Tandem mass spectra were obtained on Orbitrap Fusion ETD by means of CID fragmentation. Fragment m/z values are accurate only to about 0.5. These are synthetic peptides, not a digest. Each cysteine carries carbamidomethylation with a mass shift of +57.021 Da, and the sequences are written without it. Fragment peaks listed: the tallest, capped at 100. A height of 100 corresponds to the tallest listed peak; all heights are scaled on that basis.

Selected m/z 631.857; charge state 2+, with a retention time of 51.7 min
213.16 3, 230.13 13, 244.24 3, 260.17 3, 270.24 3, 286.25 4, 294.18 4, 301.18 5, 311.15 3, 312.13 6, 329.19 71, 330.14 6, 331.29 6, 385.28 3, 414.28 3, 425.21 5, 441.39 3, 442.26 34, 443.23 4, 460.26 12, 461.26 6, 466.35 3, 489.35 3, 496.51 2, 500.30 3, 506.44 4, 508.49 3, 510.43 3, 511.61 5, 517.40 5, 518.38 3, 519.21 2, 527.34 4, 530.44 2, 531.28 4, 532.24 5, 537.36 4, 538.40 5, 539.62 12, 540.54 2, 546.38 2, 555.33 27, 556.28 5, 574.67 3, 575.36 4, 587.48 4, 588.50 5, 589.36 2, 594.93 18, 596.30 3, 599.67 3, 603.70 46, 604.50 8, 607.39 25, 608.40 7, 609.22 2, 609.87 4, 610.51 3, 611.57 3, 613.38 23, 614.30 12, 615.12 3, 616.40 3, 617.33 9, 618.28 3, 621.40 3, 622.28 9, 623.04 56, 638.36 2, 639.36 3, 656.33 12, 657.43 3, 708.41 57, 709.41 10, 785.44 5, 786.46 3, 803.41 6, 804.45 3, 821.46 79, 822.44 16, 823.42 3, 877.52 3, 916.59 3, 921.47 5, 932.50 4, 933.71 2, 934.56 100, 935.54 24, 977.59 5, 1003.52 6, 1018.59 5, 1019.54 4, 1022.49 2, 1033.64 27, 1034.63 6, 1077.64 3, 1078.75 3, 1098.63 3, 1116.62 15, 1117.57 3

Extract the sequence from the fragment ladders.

Precursor at m/z 631.857 and 2+, hence neutral mass 1261.699 Da.

In the y series, reading runs from the C-terminus and begins at water plus a proton (19.018):
y2 260.17: +241.15 = a gap that fits K/Q + L/I (order open)
y3 331.29: +71.12 = A
y4 460.26: +128.97 = E
y5 607.39: +147.13 = F
y6 708.41: +101.02 = T
y7 821.46: +113.05 = L/I
y8 934.56: +113.10 = L/I
y9 1033.64: +99.08 = V
What is left from the last y ion to MH+: 229.07 = a gap that fits D + N, or K/Q + T (order open)

b series | from N-terminus | start H+ (1.007):
b2 230.13: +229.12 = a gap that fits D + N, or K/Q + T (order open)
b3 329.19: +99.06 = V
b4 442.26: +113.07 = L/I
b5 555.33: +113.07 = L/I
b6 656.33: +101.00 = T
b7 803.41: +147.08 = F
b8 932.50: +129.09 = E
b9 1003.52: +71.02 = A
b10 1116.62: +113.10 = L/I
Remainder from the last b ion to MH+ minus water: 128.08 = K/Q

So far the sequence reads <gap 229.12>VLLTFEAL(K/Q), with masses in place of the unread parts. L stands for leucine or isoleucine, which have the same mass.

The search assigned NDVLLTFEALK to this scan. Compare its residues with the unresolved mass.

229.12: ND, 229.070 by calculation
Its calculated mass is 1261.692 Da, and the precursor gives 1261.699.

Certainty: 0.99
Fragment ions:
  260.17 y2
  331.29 y3
  460.26 y4
  607.39 y5
  708.41 y6
  821.46 y7
  934.56 y8
  1033.64 y9
  230.13 b2
  329.19 b3
  442.26 b4
  555.33 b5
  656.33 b6
  803.41 b7
  932.50 b8
  1003.52 b9
  1116.62 b10
  916.59 y8-H2O
  213.16 b2-NH3
  311.15 b3-H2O
  312.13 b3-NH3
  425.21 b4-NH3
  537.36 b5-H2O
  538.40 b5-NH3
  638.36 b6-H2O
  639.36 b6-NH3
  785.44 b7-H2O
  1098.63 b10-H2O
  301.18 a3
  414.28 a4
  623.04 p-H2O^2
  556.28 b5 13C
  608.40 y5 13C
  657.43 b6 13C
  709.41 y6 13C
  822.44 y7 13C
  935.54 y8 13C
  1034.63 y9 13C
  1117.57 b10 13C